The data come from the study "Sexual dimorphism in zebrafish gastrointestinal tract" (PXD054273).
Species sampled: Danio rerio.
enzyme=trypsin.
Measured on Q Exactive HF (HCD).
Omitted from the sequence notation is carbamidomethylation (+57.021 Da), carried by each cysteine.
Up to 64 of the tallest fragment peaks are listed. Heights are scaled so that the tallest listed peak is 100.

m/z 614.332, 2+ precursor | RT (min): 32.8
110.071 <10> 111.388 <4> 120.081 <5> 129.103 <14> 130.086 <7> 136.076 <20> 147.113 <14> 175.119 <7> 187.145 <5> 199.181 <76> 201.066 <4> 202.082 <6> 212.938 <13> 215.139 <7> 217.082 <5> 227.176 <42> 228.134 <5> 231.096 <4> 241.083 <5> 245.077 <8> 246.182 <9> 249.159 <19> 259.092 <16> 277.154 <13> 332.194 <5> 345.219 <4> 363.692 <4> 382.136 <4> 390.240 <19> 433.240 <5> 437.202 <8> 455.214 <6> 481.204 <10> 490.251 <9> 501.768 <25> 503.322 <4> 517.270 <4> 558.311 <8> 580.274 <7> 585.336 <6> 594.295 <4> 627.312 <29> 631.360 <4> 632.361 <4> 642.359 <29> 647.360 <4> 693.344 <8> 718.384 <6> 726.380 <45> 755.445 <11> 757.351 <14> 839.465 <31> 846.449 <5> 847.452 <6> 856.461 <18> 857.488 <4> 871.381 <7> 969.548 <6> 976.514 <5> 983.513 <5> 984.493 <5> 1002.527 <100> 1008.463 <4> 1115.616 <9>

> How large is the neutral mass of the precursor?
1226.649 Da = 2 × (m/z − 1.00728).

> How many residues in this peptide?
It has 12 residues.

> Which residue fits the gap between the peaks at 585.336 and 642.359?
The match is glycine (G): gap 57.023, residue mass 57.021.

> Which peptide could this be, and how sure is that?
EEITLGGPVGQK, probability 0.99

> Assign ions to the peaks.
y1-H2O at 129.103; y1-NH3 at 130.086; y1 at 147.113; a2 at 231.096; b2-H2O at 241.083; b2 at 259.092; y3 at 332.194; b4-H2O at 455.214; y6 at 585.336; y7 at 642.359; y8 at 755.445; y9-NH3 at 839.465
Likely also present: IIYIVHDEVK/2 at m/z 614.85, with b2 at 227.176; y2 at 246.182; b3 at 390.240; y4 at 490.251; b4 at 503.322; y5 at 627.312; y6 at 726.380; y8 at 1002.527; y9 at 1115.616